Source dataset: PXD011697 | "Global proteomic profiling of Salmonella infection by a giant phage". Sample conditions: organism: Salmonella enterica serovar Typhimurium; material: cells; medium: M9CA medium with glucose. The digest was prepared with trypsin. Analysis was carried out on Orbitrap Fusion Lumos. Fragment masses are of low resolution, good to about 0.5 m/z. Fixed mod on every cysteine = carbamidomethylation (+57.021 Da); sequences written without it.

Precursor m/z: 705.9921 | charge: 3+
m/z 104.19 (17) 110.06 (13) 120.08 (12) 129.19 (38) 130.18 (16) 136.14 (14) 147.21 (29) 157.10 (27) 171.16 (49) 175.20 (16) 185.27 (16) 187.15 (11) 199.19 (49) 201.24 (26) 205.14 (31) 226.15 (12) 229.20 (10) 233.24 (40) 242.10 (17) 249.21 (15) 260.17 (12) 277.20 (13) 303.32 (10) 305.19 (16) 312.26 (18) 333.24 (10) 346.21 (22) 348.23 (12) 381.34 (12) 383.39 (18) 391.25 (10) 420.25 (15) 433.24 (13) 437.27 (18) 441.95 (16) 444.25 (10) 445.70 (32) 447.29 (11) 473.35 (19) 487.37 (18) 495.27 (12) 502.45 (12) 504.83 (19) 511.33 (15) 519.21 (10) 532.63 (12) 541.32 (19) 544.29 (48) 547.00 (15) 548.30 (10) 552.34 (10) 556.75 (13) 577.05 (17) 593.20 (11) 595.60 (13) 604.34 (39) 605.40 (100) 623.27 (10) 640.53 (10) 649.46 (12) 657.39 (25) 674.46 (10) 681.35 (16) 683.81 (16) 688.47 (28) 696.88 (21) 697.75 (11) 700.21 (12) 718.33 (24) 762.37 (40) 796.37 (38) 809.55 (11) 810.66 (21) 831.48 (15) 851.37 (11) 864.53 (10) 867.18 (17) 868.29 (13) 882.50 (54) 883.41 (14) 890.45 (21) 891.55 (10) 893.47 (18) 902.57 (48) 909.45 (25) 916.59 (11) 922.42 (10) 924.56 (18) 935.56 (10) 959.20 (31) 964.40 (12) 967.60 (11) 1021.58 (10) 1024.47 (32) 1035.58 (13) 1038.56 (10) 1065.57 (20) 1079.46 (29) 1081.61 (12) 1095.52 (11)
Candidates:
  KYRPETDMADLDNFDSAK, probability 99%
Mods: none
Formula: C90H138N24O33S
Calculated mass: 2114.9579 Da
Mass error: -1.6 ppm
Cleavages seen: 10 of 17
Annotation: immonium M = 104.19, immonium F = 120.08, y1-H2O = 129.19, immonium Y = 136.14, y1 = 147.21, y3 = 305.19, y4 = 420.25, b7++ = 445.70, b9++ = 547.00, y10++ = 548.30, b10++ = 604.34, b5 = 674.46, y6 = 681.35, precursor-H2O+++ = 700.21, b12++ = 718.33, y7 = 796.37, b7 = 890.45, b7 M+1 = 891.55, y8 = 909.45, b8 = 1021.58, y9 = 1024.47, y10 = 1095.52